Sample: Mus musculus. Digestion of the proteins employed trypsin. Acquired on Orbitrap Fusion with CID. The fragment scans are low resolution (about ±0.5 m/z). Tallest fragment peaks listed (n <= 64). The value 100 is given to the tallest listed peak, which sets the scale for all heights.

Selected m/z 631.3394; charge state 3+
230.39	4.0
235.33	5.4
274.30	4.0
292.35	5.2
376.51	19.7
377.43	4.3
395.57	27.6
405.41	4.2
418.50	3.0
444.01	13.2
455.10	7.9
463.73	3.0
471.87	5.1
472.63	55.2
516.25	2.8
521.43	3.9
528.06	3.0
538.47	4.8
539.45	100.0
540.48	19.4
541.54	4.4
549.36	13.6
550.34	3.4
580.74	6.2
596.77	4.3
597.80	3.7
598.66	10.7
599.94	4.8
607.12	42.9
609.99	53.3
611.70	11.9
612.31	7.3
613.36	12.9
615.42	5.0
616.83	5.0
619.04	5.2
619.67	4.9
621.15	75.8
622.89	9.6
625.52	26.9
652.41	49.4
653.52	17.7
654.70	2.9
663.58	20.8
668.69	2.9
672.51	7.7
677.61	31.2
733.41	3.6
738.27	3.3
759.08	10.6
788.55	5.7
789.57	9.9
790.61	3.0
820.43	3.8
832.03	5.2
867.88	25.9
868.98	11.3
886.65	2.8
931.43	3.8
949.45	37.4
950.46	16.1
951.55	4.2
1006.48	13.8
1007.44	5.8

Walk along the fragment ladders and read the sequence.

The precursor sits at m/z 631.3394 with charge 3+, so the neutral mass is 1890.996 Da.

y ions, from the C-terminus, starting at water plus a proton (19.018):
y1 376.51: +357.49 = K(+229.16)
y2 539.45: +162.94 = Y
y3 652.41: +112.96 = L/I
y4 789.57: +137.16 = H
y5 886.65: +97.08 = P
From the final y ion to the whole peptide (MH+): 1005.35 = a gap, left open

Reading the b ions from the N-terminus, with a proton (1.007) as the start:
b2 418.50: +417.49 = a gap that may be G + M, or S + T, after taking off the terminal +229.16 (this step gives no order)
b3 549.36: +130.86 = M
b5 733.41: +184.05 = a gap that may be A + L/I, or P + S (this step gives no order)
b6 820.43: +87.02 = S
b7 949.45: +129.02 = E
b8 1006.48: +57.03 = G

What the steps support is <417.49>M<184.05>SEGPHLYK(+229.16); they leave the rest open. L is written for L/I.

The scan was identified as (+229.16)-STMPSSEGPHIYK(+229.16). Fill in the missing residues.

- (+229.16)-ST: calculated 417.243, observed 417.49
- PS: calculated 184.085, observed 184.05
The peptide's calculated mass is 1890.992 Da.

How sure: 0.99
Identified fragments: 539.45 [y2]; 621.15 [b10^2]; 472.63 [y6^2]; 652.41 [y3]; 949.45 [b7]; 677.61 [b11^2]; 395.57 [y4^2]; 625.52 [prec-18^3]; 663.58 [y10-18^2]; 376.51 [y1]; 540.48 [y2 13C]; 653.52 [y3 13C]; 950.46 [b7 13C]; 1006.48 [b8]; 549.36 [b3]; 444.01 [y5^2]; 759.08 [b12^2]; 789.57 [y4]; 672.51 [y10^2]; 1007.44 [b8 13C]; 788.55 [y12^2]; 377.43 [y1 13C]; 820.43 [b6]; 733.41 [b5]; 550.34 [b3 13C]; 790.61 [y4 13C]; 418.50 [b2]; 886.65 [y5]